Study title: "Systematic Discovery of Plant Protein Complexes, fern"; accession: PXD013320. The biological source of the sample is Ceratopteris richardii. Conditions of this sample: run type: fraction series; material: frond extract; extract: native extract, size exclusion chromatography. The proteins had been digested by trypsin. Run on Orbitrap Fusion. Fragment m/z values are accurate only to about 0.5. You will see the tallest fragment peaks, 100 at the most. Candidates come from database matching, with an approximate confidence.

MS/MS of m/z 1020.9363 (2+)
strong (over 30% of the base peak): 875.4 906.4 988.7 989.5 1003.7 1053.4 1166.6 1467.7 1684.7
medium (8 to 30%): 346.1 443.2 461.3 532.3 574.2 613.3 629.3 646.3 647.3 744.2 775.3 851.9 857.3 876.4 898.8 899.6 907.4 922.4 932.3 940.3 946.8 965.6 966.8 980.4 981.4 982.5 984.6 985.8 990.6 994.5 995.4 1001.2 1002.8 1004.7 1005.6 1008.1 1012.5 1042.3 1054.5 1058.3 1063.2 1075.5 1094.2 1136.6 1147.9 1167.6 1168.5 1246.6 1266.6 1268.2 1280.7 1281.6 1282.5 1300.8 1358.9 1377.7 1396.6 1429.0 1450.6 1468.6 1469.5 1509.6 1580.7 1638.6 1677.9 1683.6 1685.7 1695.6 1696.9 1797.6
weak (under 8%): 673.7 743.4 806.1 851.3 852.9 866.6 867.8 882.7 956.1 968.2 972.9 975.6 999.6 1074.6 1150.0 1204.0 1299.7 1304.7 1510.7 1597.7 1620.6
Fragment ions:
| m/z | ion |
|---|---|
| 346.1 | y(3) |
| 461.3 | y(4) |
| 532.3 | y(5) |
| 646.3 | y(6) |
| 775.3 | y(7) |
| 906.4 | y(8) |
| 1053.4 | y(9) |
| 1166.6 | y(10) |
| 1281.6 | y(11) |
| 1467.7 | y(13) |
| 1683.6 | y(15) |
| 972.9 | y(17)++ |
| 574.2 | b(5) |
| 875.4 | b(8) |
| 988.7 | b(9) |
| 1266.6 | b(11) |
| 1509.6 | b(13) |
| 1580.7 | b(14) |
| 1695.6 | b(15) |
| 443.2 | y(4)-H2O |
| 629.3 | y(6)-NH3 |
| 1450.6 | y(13)-NH3 |
| 613.3 | b(6)-H2O |
| 743.4 | b(7)-NH3 |
| 857.3 | b(8)-H2O |
| 1377.7 | b(12)-H2O |
| 876.4 | b(8) iso1 |
| 907.4 | y(8) iso1 |
| 1054.5 | y(9) iso1 |
| 1167.6 | y(10) iso1 |
| 1282.5 | y(11) iso1 |
| 1468.6 | y(13) iso1 |
| 1510.7 | b(13) iso1 |
Rank 1: PFISEGEDLM[+15.9949]MENADNGR
Estimated confidence: 75%
Also possible: PFISEGEDLMM[+15.9949]ENADNGR - 20%
The peaks do not settle the modification site.
Observed mass: 2039.858 Da